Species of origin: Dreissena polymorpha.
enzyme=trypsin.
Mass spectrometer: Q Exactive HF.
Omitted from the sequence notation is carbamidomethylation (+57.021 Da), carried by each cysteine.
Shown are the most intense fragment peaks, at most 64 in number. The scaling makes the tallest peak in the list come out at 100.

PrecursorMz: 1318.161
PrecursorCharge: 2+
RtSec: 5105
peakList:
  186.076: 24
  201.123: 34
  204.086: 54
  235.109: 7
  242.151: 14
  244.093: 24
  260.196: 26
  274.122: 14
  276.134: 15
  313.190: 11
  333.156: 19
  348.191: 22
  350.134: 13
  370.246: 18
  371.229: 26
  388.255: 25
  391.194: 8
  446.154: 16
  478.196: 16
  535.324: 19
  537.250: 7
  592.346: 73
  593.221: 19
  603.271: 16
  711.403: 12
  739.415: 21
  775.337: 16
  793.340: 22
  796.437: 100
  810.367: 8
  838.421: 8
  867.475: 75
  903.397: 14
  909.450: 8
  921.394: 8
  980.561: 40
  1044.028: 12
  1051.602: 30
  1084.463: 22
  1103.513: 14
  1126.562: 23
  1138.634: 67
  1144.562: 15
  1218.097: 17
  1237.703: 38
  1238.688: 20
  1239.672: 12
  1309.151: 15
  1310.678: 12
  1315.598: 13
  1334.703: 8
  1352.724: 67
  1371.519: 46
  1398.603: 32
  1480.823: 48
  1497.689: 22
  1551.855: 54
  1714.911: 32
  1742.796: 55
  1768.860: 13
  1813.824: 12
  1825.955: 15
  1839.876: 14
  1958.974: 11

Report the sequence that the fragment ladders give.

The precursor, m/z 1318.161 with charge state 2+, has neutral mass 2634.307 Da.

y series, read from the C-terminus, beginning at water plus a proton (19.018):
y2 260.196: +241.178 = tentatively K + L/I, order unknown
y3 388.255: +128.059 = Q
y4 535.324: +147.069 = F
y5 592.346: +57.022 = G
y6 739.415: +147.069 = F
y7 796.437: +57.022 = G
y8 867.475: +71.038 = A
y9 980.561: +113.086 = L/I
y10 1051.602: +71.041 = A
y11 1138.634: +87.032 = S
y12 1237.703: +99.069 = V
y13 1352.724: +115.021 = D
y14 1480.823: +128.099 = K
y15 1551.855: +71.032 = A
y16 1714.911: +163.056 = Y
Remaining mass between the last y ion and MH+: 920.40 = unidentified residues

b series | from N-terminus | start H+ (1.007):
b2 201.123: +200.116 = tentatively L/I + S, or T + V, order unknown
b3 348.191: +147.068 = F
b? 793.340: +445.149 = unidentified residues
b? 921.394: +128.054 = Q
b? 1084.463: +163.069 = Y
b? 1398.603: +314.140 = tentatively Q + W, order unknown
b? 1497.689: +99.086 = V
b? 1768.860: +271.171 = unidentified residues

Sequence with mass gaps: [gap 200.116]F[gap 445.149]QYAKDVSALAGFGFQ[gap 241.178]. Mass does not tell L from I, so L stands for either.

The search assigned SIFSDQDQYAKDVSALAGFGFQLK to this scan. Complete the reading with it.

SI weighs 200.116, for the gap of 200.116.
SDQD weighs 445.144, for the gap of 445.149.
LK weighs 241.179, for the gap of 241.178.
Whole peptide: calculated 2634.297 Da, measured 2634.307.

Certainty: 99%
Peak annotations: y7 (796.437), y8 (867.475), y5 (592.346), y11 (1138.634), y13 (1352.724), y15 (1551.855), y14 (1480.823), y9 (980.561), y12 (1237.703), b2 (201.123), b12 (1398.603), y16 (1714.911), y10 (1051.602), y3-NH3 (371.229), y2 (260.196), y3 (388.255), int(DQ) (244.093), b13 (1497.689), b9 (1084.463), b7 (793.340), b3 (348.191), y6 (739.415), int(GFQ) (333.156), y4 (535.324), y3-H2O (370.246), y22++ (1218.097), b7-H2O (775.337), int(FSDQ) (478.196), int(SDQD) (446.154), y21++ (1144.562), int(FQ) (276.134), precursor-H2O++ (1309.151), y17-NH3 (1825.955), int(QL) (242.151), b17 (1839.876), b8-H2O (903.397), int(FSD) (350.134), b16 (1768.860), int(ALAG) (313.190), b8 (921.394), y13-H2O (1334.703), int(FS) (235.109)